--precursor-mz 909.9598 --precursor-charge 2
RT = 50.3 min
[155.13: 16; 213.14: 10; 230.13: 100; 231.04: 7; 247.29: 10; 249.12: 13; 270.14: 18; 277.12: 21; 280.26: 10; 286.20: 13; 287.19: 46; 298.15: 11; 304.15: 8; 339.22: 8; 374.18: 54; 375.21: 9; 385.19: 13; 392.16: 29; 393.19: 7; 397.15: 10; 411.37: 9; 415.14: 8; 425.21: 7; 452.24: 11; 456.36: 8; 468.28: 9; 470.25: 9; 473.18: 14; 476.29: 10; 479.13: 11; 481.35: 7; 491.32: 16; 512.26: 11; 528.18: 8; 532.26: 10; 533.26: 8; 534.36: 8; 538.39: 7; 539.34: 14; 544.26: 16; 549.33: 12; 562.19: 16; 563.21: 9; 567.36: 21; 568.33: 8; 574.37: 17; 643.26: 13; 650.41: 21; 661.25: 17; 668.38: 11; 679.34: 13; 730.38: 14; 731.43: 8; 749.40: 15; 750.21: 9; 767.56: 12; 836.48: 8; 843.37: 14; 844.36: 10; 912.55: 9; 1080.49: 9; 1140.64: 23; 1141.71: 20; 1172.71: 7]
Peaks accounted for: y2-NH3 = 213.14 | y2 = 230.13 | a2 = 249.12 | y3-NH3 = 270.14 | b2 = 277.12 | y3 = 287.19 | y4 = 374.18 | y4 M+1 = 375.21 | b3 = 392.16 | b3 M+1 = 393.19 | y5-NH3 = 456.36 | y5 = 473.18 | b4 = 479.13 | b5-H2O = 562.19 | y6 = 574.37 | b6-H2O = 661.25 | b6 = 679.34 | y8 = 730.38 | y8 M+1 = 731.43 | y9 = 843.37 | y9 M+1 = 844.36 | y12 = 1140.64 | y12 M+1 = 1141.71
Top candidate: FEDSTVPTVLGVTVSGPN
Match confidence: secure, 99%
Elemental formula: C80H127N19O29
Mass error: +0.2 ppm
Cleavages seen: 11 of 17
Organism: Ruminiclostridium cellulolyticum
Termini: one end was not made by the enzyme

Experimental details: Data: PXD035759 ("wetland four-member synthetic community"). A four-species synthetic wetland community (cellulolytic fermenter, sulfate reducer, hydrogenotrophic and acetoclastic methanogens) was grown on cellulose for 7 days, with or without daily sulfate addition, to study cross-feeding and the response to sulfate intrusion. Conditions of this sample: organism: Ruminiclostridium cellulolyticum + Desulfovibrio vulgaris + Methanospirillum hungatei + Methanosaeta concilii; strain: H10 + Hildenborough + JF-1 + GP6; material: cells (quad-culture cell pellet); medium: modified VM medium with 10 g/L cellulose. For digestion, trypsin was used. Precursors were fragmented using HCD; instrument: LTQ Orbitrap Elite. The fragment scans are low resolution (about ±0.5 m/z).